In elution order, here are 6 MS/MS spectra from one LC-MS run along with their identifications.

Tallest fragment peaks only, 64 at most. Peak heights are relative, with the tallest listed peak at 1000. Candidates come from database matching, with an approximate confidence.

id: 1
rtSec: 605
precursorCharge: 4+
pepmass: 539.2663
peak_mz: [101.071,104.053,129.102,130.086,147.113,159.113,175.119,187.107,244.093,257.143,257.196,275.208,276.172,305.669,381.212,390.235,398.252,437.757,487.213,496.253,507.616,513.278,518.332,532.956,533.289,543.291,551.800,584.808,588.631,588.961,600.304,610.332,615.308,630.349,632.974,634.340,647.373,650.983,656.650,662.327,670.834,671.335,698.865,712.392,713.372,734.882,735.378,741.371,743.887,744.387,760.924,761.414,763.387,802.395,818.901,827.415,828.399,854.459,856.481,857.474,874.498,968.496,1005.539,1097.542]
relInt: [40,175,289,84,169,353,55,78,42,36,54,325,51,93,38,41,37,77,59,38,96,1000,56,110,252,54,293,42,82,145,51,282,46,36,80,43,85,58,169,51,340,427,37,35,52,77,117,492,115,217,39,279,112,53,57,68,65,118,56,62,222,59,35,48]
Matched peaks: y1 +R = 175.119, y9^2 = 584.808, y10^2 +V = 634.340, y11^2 +E = 698.865, y12^2 +E = 763.387, y13^2 +Q = 827.415, y15^3 +DQ = 632.974, y16^3 +A = 656.650, b2 +SV = 187.107, y13-17^2 = 818.901, a2 = 159.113, Imm-Q = 101.071
Possible peptides:
1) SVADQQEEVKEHDQKIDR (90%)
Apparently also in the isolation window: RLQDPMLNEKDKK/3 at m/z 538.96, with y1 = 147.113, y2 = 275.208, y3 = 390.235, b3 = 398.252, b4 = 513.278, y4 = 518.332, b5 = 610.332, y5 = 647.373, b6 = 741.371, y6 = 761.414, b7 = 854.459, y7 = 874.498, b8 = 968.496, y8 = 1005.539, b9 = 1097.542

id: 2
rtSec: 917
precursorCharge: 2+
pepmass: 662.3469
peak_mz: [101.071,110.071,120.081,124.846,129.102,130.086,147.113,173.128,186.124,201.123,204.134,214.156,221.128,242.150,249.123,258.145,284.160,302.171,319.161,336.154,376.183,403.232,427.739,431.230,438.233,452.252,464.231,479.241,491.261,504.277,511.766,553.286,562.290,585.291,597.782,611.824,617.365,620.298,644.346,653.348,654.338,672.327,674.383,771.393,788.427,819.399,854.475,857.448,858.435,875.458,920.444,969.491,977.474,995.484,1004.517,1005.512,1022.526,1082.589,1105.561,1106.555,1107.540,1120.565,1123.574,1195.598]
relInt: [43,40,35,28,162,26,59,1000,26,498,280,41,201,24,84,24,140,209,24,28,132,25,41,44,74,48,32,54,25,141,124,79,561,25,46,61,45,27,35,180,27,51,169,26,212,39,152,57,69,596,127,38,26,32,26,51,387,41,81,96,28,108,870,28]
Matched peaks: y1 +K = 147.113, y2 +G = 204.134, y3 +D = 319.161, y4 +G = 376.183, y5 +K = 504.277, y6 +L = 617.365, y7 +G = 674.383, y8 +N = 788.427, y9 +S = 875.458, y9^2 = 438.233, y10 +F = 1022.526, y10^2 = 511.766, y11 +T = 1123.574, y11^2 = 562.290, y12^2 +V = 611.824, b2 +TV = 201.123, b3 +T = 302.171, b11 = 1120.565, y1-18 = 129.102, y1-17 = 130.086, y2-18 = 186.124, y8-17 = 771.393, y9-18 = 857.448, y9-17 = 858.435, y10-18 = 1004.517, y11-18 = 1105.561, y11-17 = 1106.555, y11-18^2 = 553.286, b3-18 = 284.160, b4-18 = 431.230, a2 = 173.128, p-18^2 = 653.348, internal TF-28 = 221.128, internal TF = 249.123, internal TFS = 336.154, Imm-F = 120.081
Possible peptides:
1) TVTFSNGLKGDGK (99%)

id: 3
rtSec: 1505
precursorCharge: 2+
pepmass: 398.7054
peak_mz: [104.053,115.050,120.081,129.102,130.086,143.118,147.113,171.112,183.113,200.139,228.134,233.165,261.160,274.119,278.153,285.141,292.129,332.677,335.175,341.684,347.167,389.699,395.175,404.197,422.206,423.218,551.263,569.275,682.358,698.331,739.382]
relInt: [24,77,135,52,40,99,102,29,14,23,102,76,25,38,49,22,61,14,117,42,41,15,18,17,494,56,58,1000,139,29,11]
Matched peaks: y1 +K = 147.113, y2 +M = 278.153, y3 +G = 335.175, y4 +S = 422.206, y5 +F = 569.275, y5^2 = 285.141, y6 +L = 682.358, y6^2 = 341.684, y7 +G = 739.382, b2 +GG = 115.050, b3 +L = 228.134, y1-18 = 129.102, y1-17 = 130.086, y4-18 = 404.197, y5-18 = 551.263, y6-18^2 = 332.677, a3 = 200.139, p-18^2 = 389.699, internal GL-28 = 143.118, internal GL = 171.112, internal LF-28 = 233.165, internal LF = 261.160, internal FSG-18 = 274.119, internal FSG = 292.129, Imm-M = 104.053, Imm-F = 120.081
Possible peptides:
1) GGLFSGMK (99%)

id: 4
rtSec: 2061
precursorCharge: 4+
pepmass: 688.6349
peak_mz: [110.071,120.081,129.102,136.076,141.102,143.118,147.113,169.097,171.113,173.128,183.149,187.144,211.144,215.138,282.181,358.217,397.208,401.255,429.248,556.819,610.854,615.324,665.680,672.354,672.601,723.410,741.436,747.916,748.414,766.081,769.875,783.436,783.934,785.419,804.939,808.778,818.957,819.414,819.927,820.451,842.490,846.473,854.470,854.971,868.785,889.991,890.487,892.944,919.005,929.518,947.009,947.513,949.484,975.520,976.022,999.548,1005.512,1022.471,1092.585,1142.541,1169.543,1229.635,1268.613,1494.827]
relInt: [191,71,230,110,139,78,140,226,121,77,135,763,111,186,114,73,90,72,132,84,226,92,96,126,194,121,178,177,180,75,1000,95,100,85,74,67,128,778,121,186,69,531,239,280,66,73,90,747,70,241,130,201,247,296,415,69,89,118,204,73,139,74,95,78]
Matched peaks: y6 = 741.436, y7 +T = 842.490, y8 +S = 929.518, y9 +Y = 1092.585, y10 +H = 1229.635, y10^2 = 615.324, y14^2 = 820.451, y20^3 = 808.778, y21^3 +L = 846.473, b2 +TI = 215.138, b8 = 999.548, b9^2 +L = 556.819, b16-17^2 = 947.009, a2 = 187.144, Imm-H = 110.071, Imm-Y = 136.076, b16-17^2 13C = 947.513
Possible peptides:
1) TILEEREKLPLSIHYSTPAWLVR (90%)
Apparently also in the isolation window: APIFVGGGVVFGPRPCDYSK/3 at m/z 689.36, with y1 = 147.113, b2 = 169.097, b3 = 282.181, y3 = 397.208, b4 = 429.248, y9 = 1022.471, y10 = 1169.543, y11 = 1268.613

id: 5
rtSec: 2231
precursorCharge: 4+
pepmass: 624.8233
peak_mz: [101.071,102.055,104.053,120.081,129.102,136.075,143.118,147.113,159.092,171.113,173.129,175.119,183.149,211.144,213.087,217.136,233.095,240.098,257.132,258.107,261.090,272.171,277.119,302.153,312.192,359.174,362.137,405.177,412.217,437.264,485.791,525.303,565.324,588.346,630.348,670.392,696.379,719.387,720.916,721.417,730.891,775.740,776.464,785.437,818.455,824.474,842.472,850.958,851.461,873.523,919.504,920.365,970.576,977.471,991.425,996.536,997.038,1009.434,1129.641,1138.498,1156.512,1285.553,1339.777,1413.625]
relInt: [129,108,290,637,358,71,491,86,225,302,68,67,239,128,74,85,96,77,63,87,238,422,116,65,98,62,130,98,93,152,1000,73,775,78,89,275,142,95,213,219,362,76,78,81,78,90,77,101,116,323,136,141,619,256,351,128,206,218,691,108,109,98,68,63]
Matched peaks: y1 +K = 147.113, y7 = 776.464, y8 +P = 873.523, y8^2 = 437.264, y9 +P = 970.576, y9^2 = 485.791, b9 = 1009.434, b10 +F = 1156.512, b11 +E = 1285.553, b12 +Q = 1413.625, y1-18 = 129.102, b9-18 = 991.425, b10-18 = 1138.498, a1 = 102.055, internal FEQ = 405.177, Imm-Q = 101.071, Imm-M = 104.053, Imm-F = 120.081
Possible peptides:
1) EAFDRFDGAFEQIPPMVSAIKK (90%)
Apparently also in the isolation window: AVMETPIPLTVMGKLDR/3 at m/z 624.35, with b2 = 171.113, y1 = 175.119, b3 = 302.153, y5 = 588.346, y6 = 719.387, y7 = 818.455, y8 = 919.504, y10 = 1129.641, y12 = 1339.777

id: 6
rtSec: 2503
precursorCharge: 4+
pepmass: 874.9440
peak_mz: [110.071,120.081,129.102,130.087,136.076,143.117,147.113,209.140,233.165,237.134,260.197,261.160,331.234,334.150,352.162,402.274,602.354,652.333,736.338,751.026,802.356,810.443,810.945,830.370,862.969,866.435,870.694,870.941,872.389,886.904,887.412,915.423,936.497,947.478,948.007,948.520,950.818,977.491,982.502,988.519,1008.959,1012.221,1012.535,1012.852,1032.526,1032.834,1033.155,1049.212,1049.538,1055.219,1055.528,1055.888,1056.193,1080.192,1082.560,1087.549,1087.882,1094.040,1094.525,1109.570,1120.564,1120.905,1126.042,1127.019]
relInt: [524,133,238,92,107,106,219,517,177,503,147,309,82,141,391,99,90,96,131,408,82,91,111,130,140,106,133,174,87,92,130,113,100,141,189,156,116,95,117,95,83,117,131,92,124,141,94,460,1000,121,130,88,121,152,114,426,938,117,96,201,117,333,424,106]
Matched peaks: y1 +K = 147.113, y2 +L = 260.197, y3 +A = 331.234, y4 +A = 402.274, y6 +AE = 602.354, y16^2 = 862.969, y28^3 = 1049.212, y29^3 +D = 1087.549, y30^3 +V = 1120.564, b2 +HV = 237.134, b3 +D = 352.162, b12^2 = 736.338, b14^2 +MG = 830.370, b15^2 +I = 886.904, b16^2 +G = 915.423, b28^3 = 1056.193, y1-18 = 129.102, y1-17 = 130.087, y10-17 = 1082.560, b3-18 = 334.150, a2 = 209.140, p-17^4 = 870.694, Imm-H = 110.071, Imm-F = 120.081, p-17^4 13C = 870.941, b15^2 13C = 887.412, y28^3 13C = 1049.538, y29^3 13C = 1087.882, y30^3 13C = 1120.905
Possible peptides:
1) HVDPQDRFNTFNMGIGWVAIVRPEDAEAALK (90%)

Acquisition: The sample originates from Akkermansia muciniphila ATCC BAA-835. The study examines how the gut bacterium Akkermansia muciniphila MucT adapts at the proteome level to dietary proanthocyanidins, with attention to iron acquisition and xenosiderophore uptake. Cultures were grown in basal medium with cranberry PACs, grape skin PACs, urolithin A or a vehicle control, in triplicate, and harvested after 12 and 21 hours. Sample details: strain: MucT (ATCC BAA-835); material: cells; medium: basal medium; treatment: vehicle control; time: 12 h. Digest: trypsin. The measurements used Orbitrap Exploris 480 as the mass spectrometer and HCD for fragmentation.